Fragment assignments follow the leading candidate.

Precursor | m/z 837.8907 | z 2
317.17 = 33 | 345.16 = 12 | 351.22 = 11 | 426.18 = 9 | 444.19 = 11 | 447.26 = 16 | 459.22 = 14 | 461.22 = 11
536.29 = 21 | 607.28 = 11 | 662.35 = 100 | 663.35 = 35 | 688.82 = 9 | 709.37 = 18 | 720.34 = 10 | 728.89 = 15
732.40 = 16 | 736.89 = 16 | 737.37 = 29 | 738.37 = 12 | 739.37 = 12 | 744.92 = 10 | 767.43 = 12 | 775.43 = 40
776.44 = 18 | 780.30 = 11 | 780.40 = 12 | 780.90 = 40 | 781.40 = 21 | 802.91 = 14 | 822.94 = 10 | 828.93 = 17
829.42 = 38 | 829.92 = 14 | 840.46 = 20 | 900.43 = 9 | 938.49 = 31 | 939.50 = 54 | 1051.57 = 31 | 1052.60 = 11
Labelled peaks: 447.26 y4, 662.35 y6, 775.43 y7, 938.49 y8, 1051.57 y9, 736.89 y13++, 317.17 b3, 461.22 b5, 737.37 b7, 900.43 b8, 444.19 b5-NH3, 607.28 b6-NH3, 720.34 b7-NH3, 709.37 a7, 828.93 prec-H2O++, 663.35 y6 isotope, 738.37 b7 isotope, 776.44 y7 isotope, 1052.60 y9 isotope
Top candidate: AMNGSYLYITNDQGK (prob. 99%)
Precursor error: -3.0 ppm | Share of listed intensity explained: 55% | Backbone bonds with an ion: 8 of 14 | From protein: Vacuolar protein sorting/targeting protein VPS10 (PEP1, P32319) | Protein's organism: Saccharomyces cerevisiae | Peptide ends: one end was not made by the enzyme

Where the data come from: The material is from Saccharomyces cerevisiae. Recorded for this sample: strain: BY4741; material: isolated vacuoles; genotype: vps35 deletion; time: stationary phase. The proteins had been digested by trypsin. Fragments were measured at unit resolution, so match them within 0.5 m/z.